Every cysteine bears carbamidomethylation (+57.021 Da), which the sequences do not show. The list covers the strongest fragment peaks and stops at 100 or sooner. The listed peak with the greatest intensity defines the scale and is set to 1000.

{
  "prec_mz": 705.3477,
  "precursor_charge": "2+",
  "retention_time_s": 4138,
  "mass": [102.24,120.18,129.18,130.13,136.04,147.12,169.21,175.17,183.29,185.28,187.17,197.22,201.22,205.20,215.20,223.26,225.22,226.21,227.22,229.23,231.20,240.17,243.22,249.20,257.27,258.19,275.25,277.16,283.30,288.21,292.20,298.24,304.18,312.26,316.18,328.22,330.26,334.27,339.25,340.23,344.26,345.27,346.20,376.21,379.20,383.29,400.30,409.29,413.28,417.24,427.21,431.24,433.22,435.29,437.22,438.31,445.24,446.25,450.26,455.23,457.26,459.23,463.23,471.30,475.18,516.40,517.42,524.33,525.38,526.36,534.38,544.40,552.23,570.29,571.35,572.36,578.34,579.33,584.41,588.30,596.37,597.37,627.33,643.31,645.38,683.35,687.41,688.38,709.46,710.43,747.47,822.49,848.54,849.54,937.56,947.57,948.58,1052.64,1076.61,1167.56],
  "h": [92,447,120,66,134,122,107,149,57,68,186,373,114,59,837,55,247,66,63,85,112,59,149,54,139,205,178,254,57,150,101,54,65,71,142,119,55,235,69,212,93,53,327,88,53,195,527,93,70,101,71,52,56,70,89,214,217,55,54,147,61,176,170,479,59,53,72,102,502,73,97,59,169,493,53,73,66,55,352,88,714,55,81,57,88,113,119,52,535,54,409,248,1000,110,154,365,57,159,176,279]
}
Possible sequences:
- ELDDDLLASYQK [99%]
Mods: none; Precursor error: +6.1 ppm; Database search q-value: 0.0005; Residues the ladder does not order: E1-L2
Labelled peaks:
ion	m/z
a1	102.24
y1-H2O	129.18
Imm-Y	136.04
y1	147.12
a2	215.20
b2-H2O	225.22
b2	243.22
y2-H2O	257.27
y2-NH3	258.19
y2	275.25
a3	330.26
b3-H2O	340.23
y3	438.31
a4	445.24
b4-H2O	455.23
y4	525.38
y4 isotope	526.36
b5-H2O	570.29
b5-H2O isotope	571.35
y5-H2O	578.34
y10++	584.41
b5	588.30
y5	596.37
y5 isotope	597.37
b6-H2O	683.35
y6	709.46
y6 isotope	710.43
y7	822.49
y8	937.56
y9	1052.64
y10	1167.56

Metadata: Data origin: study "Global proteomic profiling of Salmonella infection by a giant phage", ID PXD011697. Derived from Salmonella phage SPN3US. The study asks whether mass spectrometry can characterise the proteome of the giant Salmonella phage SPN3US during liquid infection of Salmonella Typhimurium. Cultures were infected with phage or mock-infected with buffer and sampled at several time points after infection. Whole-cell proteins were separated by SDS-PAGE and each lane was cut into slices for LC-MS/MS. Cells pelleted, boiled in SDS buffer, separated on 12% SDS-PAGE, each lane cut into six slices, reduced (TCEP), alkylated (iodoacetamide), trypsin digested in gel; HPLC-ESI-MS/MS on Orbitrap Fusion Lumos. Recorded for this sample: material: cells; medium: M9CA medium with glucose. Proteolysis was carried out with trypsin. MS/MS acquired on Orbitrap Fusion Lumos. Fragments were measured at unit resolution, so match them within 0.5 m/z.